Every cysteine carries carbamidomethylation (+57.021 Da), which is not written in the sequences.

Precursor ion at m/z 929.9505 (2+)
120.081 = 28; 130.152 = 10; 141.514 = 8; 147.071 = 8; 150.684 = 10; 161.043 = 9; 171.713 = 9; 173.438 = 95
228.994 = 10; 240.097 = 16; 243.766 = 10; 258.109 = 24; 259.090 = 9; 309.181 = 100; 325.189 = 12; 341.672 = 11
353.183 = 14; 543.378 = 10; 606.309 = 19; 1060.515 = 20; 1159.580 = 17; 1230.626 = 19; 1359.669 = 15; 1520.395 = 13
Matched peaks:
606.31	y5
1060.52	y9
1159.58	y10 +V
1230.63	y11 +A
1359.67	y12 +E
258.11	b2 +EQ
240.10	b2-H2O
353.18	b3-H2O
Best match: EQLEEAVEPDITQETK
How sure: probable
PTMs: none
Elemental formula: C78H127N19O33
Calculated monoisotopic mass: 1857.8844 Da
Precursor mass error: +1.1 ppm
Explained intensity: 29%
Backbone bonds with an ion: 6 of 15
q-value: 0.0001
Protein's organism: Mus musculus
Neutral mass: 1857.886 Da
Order not shown by the fragments: E1-Q2, L3-E4, E8-I11, T12-K16

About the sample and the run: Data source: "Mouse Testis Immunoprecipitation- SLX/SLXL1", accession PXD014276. The material is from Mus musculus. Immunoprecipitation of SLX/SLXL1 from mouse testis lysate followed by mass spectrometry. Testes from wild type, Slx knockout, Slxl1 knockout and double knockout males were compared to identify interacting proteins. Sample details: material: testis lysate; treatment: SLX/SLXL1 antibody immunoprecipitation. enzyme=trypsin. The method of fragmentation was HCD.